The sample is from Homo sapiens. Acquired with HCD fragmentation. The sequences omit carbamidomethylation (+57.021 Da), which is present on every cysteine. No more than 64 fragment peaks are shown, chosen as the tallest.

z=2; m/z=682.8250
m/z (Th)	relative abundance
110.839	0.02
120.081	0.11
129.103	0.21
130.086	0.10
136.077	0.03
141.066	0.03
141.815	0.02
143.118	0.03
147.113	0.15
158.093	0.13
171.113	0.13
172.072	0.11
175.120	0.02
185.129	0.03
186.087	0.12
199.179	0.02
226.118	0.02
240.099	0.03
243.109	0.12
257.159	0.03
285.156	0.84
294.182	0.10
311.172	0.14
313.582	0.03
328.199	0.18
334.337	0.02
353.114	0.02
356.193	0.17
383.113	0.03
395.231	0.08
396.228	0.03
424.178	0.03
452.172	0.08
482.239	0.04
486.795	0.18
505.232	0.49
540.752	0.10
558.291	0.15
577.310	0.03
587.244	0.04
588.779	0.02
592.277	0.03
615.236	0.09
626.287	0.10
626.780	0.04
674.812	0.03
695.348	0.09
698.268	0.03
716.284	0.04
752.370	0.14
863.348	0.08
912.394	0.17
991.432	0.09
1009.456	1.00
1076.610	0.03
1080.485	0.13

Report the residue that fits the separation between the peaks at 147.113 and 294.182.
Subtraction gives 147.069, which matches the residue mass of phenylalanine (F) (147.068).

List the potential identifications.
LGNAPCGHYTFK
Estimated confidence: 0.99

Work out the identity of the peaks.
120.081 Imm-F, 129.103 y(1)-18, 130.086 y(1)-17, 136.077 Imm-Y, 143.118 a(2), 147.113 y(1), 158.093 internal NA-28, 171.113 b(2), 172.072 internal GN, 186.087 internal NA, 243.109 internal GNA, 257.159 a(3), 285.156 b(3), 294.182 y(2), 328.199 a(4), 356.193 b(4), 395.231 y(3), 452.172 internal PCGH, 505.232 y(8)^2, 540.752 y(9)^2, 558.291 y(4), 615.236 internal PCGHY, 626.287 y(11)^2, 695.348 y(5), 716.284 internal PCGHYT, 752.370 y(6), 912.394 y(7), 1009.456 y(8), 1080.485 y(9)

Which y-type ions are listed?
y1, y2, y3, y4, y5, y6, y7, y8, y9 and y11.

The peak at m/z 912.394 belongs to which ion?
The peak at m/z 912.394 is y(7): the last 7 residues (CGHYTFK), charge 1+.

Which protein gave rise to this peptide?
Large ribosomal subunit protein mL46 (MRPL46, Q9H2W6), residues 205 to 216.